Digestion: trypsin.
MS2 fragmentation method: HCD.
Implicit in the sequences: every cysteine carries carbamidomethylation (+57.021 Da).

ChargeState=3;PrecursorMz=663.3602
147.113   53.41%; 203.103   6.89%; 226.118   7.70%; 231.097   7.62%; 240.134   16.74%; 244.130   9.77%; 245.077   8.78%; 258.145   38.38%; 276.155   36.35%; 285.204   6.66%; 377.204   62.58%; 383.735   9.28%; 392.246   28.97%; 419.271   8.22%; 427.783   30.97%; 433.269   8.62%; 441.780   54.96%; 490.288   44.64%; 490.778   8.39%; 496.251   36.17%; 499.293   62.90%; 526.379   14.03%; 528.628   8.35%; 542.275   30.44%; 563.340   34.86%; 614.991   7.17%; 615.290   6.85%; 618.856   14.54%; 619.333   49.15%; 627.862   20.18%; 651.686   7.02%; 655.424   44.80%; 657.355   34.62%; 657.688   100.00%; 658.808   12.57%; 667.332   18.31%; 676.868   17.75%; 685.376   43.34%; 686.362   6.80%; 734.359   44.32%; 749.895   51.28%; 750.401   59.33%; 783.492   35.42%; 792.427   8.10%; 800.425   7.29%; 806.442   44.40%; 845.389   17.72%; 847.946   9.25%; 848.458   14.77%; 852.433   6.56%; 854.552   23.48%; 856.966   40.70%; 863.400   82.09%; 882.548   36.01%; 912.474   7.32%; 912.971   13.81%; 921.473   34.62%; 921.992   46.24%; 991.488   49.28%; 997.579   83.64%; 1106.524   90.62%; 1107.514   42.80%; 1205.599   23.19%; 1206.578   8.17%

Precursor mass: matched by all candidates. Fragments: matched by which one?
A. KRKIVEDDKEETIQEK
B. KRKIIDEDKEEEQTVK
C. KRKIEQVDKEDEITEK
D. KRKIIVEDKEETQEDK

C. The b and y ion matches total 7 for A, 5 for B, 29 for C and 5 for D.

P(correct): 99%
Peak labels:
  657.688 prec-NH3^3
  1106.524 y9
  997.579 b8
  863.400 y7
  499.293 b8^2
  377.204 y3
  750.401 b12^2 13C
  441.780 b7^2
  147.113 y1
  749.895 b12^2
  991.488 y8
  619.333 y5
  655.424 b5
  490.288 y4
  806.442 b13^2
  734.359 y6
  685.376 b11^2
  856.966 b14^2
  258.145 y2-H2O
  276.155 y2
  496.251 y8^2
  882.548 b7
  783.492 b6
  563.340 b9^2
  657.355 prec-H2O^3
  921.473 b15^2
  392.246 b6^2
  854.552 a7
  1205.599 y10
  627.862 b10^2
  667.332 y11^2
  676.868 b11-NH3^2
  845.389 y7-H2O
  848.458 b14-NH3^2
  618.856 b10-H2O^2
  526.379 b4
  912.971 b15-NH3^2
  658.808 y11-NH3^2
  244.130 internal-DK
  383.735 b6-NH3^2
  245.077 internal-ED
  433.269 b7-NH3^2
  490.778 b8-NH3^2
  231.097 internal-TE
  912.474 b15-H2O^2
  203.103 internal-TE-CO
  285.204 b2
  852.433 y14^2